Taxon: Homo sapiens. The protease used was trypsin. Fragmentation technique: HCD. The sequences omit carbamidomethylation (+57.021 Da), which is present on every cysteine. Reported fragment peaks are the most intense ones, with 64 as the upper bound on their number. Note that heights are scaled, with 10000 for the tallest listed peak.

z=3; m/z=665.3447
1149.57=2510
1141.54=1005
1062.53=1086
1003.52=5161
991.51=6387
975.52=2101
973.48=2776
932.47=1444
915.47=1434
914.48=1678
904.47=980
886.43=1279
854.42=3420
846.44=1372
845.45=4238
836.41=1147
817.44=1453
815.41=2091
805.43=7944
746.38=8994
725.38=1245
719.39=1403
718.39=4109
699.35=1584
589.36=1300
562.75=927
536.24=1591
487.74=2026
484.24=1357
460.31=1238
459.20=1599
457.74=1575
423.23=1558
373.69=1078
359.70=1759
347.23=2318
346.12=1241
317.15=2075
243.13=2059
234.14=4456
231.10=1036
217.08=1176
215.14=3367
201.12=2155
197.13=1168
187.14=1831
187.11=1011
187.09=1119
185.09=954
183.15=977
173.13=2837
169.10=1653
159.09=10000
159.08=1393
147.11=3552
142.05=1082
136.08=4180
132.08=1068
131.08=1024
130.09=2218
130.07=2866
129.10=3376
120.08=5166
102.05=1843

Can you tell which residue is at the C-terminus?
K, lysine.

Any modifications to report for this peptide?
No reportable modification.

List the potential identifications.
YRESPLVSAWSEELISK
How sure: high
Other candidates: n/a

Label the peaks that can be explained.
[(147.11, "y(1)"), (234.14, "y(2)"), (347.23, "y(3)"), (460.31, "y(4)"), (589.36, "y(5)"), (718.39, "y(6)"), (359.70, "y(6) 2+"), (805.43, "y(7)"), (991.51, "y(8)"), (1062.53, "y(9)"), (1149.57, "y(10)"), (536.24, "b(4)"), (317.15, "b(5) 2+"), (746.38, "b(6)"), (373.69, "b(6) 2+"), (845.45, "b(7)"), (423.23, "b(7) 2+"), (932.47, "b(8)"), (1003.52, "b(9)"), (129.10, "y(1)-H2O"), (130.09, "y(1)-NH3"), (487.74, "y(8)-NH3 2+"), (914.48, "b(8)-H2O"), (915.47, "b(8)-NH3"), (457.74, "b(8)-H2O 2+"), (815.41, "b(14)-H2O 2+"), (975.52, "a(9)"), (131.08, "int. SA-CO"), (159.08, "int. SA"), (169.10, "int. VS-H2O"), (173.13, "int. IS-CO"), (185.09, "int. SP"), (187.11, "int. VS"), (201.12, "int. IS"), (215.14, "int. EL-CO"), (217.08, "int. ES"), (243.13, "int. EL"), (346.12, "int. SEE"), (102.05, "immonium E"), (136.08, "immonium Y"), (159.09, "immonium W")]